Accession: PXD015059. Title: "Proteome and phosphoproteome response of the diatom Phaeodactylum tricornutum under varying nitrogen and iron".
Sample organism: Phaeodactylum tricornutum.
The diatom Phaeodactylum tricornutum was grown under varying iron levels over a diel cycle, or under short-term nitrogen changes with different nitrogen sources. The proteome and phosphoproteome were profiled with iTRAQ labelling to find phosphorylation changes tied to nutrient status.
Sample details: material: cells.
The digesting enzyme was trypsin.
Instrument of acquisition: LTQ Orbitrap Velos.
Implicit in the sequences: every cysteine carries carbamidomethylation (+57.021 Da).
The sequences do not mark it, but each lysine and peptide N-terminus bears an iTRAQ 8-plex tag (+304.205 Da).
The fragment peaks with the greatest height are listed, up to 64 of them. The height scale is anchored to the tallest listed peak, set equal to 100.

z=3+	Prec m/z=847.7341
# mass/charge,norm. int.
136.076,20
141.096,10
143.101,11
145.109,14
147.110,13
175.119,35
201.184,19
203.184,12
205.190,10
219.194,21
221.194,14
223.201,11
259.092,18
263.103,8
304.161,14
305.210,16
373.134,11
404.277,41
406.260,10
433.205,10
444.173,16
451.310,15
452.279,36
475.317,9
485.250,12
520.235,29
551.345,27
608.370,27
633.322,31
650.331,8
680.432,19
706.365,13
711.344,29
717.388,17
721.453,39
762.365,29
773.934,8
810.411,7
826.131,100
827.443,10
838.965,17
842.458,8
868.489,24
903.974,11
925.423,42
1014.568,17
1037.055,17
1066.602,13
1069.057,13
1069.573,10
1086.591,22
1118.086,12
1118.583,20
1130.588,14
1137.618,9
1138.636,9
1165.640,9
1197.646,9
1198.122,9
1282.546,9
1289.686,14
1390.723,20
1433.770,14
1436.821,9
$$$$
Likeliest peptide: FVGLM[Oxidation]FDEDNQYELSEER, 99%
PTMs: oxidation on M5
Molecular formula: C104[13C]7H165N26[15N]O39S
Calculated monoisotopic mass: 2540.1684 Da
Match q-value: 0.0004
From protein: Flavodoxin-like domain-containing protein (PTTT1_LOCUS35102, A0A8J9X989)
Protein positions: 176-193
Species: Phaeodactylum tricornutum
Measured neutral mass: 2540.180 Da
Stretches of unproven order: F6-D7, D9-Q11
Peaks accounted for: y_7 at 925.423 | b_4 at 721.453 | b_1 at 452.279 | y_1 at 175.119 | y_5 at 633.322 | y_4 at 520.235 | y_6 at 762.365 | b_3 at 608.370 | b_2 at 551.345 | b_5 at 868.489 | Y immonium at 136.076 | whole tag at 305.210 | y_2 at 304.161 | b_7 at 1130.588 | y_3 at 433.205 | y_10 at 1282.546